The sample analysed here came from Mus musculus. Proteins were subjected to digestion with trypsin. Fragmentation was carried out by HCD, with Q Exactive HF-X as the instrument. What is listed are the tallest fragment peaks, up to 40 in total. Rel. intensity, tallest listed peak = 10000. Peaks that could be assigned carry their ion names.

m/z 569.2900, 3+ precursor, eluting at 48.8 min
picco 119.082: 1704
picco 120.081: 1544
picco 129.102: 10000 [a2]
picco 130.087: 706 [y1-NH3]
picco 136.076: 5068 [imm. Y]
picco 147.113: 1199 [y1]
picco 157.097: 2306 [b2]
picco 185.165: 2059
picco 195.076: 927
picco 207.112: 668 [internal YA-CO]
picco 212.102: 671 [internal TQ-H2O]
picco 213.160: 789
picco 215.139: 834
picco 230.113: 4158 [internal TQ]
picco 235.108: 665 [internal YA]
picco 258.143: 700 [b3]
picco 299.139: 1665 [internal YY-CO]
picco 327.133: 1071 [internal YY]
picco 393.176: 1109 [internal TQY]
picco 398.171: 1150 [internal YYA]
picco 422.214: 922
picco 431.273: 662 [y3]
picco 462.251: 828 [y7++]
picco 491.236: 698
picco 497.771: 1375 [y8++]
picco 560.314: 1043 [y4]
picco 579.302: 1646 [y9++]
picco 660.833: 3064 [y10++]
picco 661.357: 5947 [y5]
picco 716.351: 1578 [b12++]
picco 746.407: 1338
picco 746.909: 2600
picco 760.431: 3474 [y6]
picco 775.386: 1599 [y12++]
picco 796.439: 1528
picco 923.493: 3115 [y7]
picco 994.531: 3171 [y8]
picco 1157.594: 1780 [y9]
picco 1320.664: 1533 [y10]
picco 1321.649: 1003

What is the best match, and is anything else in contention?
GVTQYYAYVTERQK
ID confidence: near certain

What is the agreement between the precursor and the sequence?
The expected m/z is 569.2897, making the error +0.6 ppm.

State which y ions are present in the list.
y1, y3, y4, y5, y6, y7, y8, y9, y10 and y12.

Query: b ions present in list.
b2, b3 and b12.

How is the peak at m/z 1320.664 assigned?
Ion y10 is the peak at m/z 1320.664: the last 10 residues (YYAYVTERQK), charge 1+.